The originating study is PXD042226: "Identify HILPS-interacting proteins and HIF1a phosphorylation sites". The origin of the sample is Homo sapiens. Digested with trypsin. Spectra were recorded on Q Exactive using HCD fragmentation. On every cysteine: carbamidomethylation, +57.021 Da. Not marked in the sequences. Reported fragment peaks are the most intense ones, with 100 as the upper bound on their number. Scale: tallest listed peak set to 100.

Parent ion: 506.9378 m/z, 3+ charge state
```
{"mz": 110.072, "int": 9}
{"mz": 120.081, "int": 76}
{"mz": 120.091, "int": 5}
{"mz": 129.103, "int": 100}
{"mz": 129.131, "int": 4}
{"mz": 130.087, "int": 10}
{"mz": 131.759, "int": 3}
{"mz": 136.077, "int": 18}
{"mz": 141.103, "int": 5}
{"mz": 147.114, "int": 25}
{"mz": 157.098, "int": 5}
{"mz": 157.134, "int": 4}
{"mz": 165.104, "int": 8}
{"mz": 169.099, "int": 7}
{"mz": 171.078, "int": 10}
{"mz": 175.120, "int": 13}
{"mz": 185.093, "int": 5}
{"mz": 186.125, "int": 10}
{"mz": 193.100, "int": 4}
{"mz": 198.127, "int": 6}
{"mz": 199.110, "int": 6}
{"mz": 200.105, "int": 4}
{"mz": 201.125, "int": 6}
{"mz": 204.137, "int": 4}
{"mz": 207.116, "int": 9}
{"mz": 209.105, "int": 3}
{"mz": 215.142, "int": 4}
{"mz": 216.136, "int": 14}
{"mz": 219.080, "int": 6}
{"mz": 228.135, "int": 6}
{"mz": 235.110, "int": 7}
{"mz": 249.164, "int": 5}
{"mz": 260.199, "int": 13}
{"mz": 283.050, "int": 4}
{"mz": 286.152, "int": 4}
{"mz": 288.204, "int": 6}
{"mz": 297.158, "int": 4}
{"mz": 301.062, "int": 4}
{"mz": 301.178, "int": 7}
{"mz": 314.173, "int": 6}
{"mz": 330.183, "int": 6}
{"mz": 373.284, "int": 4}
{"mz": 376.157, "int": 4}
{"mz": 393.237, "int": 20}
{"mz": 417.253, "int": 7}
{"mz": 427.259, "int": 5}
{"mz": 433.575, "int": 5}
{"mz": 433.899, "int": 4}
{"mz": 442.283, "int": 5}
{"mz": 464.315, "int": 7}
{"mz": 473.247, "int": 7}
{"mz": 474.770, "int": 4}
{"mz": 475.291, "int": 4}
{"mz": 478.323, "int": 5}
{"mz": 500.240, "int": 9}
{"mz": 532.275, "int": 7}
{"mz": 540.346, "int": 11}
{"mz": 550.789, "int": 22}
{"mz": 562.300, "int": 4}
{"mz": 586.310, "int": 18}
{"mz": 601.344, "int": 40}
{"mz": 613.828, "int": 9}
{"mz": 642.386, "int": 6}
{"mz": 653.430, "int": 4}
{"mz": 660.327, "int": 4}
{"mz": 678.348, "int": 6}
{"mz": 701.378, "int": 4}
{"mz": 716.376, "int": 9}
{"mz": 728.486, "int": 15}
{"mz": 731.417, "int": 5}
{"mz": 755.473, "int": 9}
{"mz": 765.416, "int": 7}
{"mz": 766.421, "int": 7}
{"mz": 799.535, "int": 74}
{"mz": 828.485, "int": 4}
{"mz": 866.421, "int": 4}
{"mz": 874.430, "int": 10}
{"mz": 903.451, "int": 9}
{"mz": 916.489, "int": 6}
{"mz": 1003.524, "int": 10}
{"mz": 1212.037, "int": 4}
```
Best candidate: FSIAPSSLDPSNRK
How sure: 0.99
Mods: none
Formula: C66H107N19O22
Precursor error: +5.1 ppm
Backbone bonds with an ion: 9 of 13
From protein: Serine/threonine-protein kinase PLK1 (PLK1, P53350)
Residues: 325-338
Stretches of unproven order: F1-S2, S7-L8, P10-S11, N12-R13
Peaks accounted for: 129.103 -> y1-18 | 120.081 -> imm. F | 601.344 -> y5 | 147.114 -> y1 | 550.789 -> y10^2 | 586.310 -> y11^2 | 130.087 -> y1-17 | 1003.524 -> y9 | 207.116 -> a2 | 500.240 -> int PSSLD | 716.376 -> y6 | 301.178 -> y5^2 | 235.110 -> b2 | 417.253 -> y3 | 330.183 -> b3-18 | 678.348 -> b13-17^2 | 916.489 -> y8